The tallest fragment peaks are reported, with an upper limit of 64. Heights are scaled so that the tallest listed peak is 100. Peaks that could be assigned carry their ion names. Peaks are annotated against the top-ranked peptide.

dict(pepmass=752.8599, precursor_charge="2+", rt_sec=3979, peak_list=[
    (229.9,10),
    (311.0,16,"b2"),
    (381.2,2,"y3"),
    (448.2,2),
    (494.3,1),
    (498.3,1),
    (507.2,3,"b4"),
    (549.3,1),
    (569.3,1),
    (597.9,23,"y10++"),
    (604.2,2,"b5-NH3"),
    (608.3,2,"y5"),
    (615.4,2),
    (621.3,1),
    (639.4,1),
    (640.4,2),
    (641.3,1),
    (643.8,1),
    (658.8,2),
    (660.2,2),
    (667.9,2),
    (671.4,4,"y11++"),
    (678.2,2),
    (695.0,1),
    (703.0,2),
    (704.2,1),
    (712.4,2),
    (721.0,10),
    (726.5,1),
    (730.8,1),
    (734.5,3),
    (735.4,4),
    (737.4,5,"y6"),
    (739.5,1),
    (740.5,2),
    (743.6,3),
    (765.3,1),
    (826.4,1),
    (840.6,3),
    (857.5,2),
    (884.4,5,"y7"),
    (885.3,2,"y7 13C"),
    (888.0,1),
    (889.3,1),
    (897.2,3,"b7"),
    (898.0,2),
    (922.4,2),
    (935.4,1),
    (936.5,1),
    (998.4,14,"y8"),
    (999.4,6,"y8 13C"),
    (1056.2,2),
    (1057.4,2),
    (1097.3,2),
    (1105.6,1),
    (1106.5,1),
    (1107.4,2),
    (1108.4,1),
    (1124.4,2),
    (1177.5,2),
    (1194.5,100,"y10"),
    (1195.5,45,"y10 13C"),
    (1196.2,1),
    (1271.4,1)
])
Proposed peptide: YM[Oxidation]PVNFENIFSK - almost certain
Molecular formula: C70H101N15O20S; Theoretical neutral mass: 1503.7068 Da; Precursor mass error: -1.0 ppm; Cleavages seen: 7 of 11; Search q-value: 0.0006; Neutral mass: 1503.705 Da; Order not shown by the fragments: P3-V4, N8-I9, F10-K12

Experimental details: The protease here was trypsin. Instrument: LTQ Orbitrap Velos, CID. MS2 resolution: low (0.5 m/z tolerance).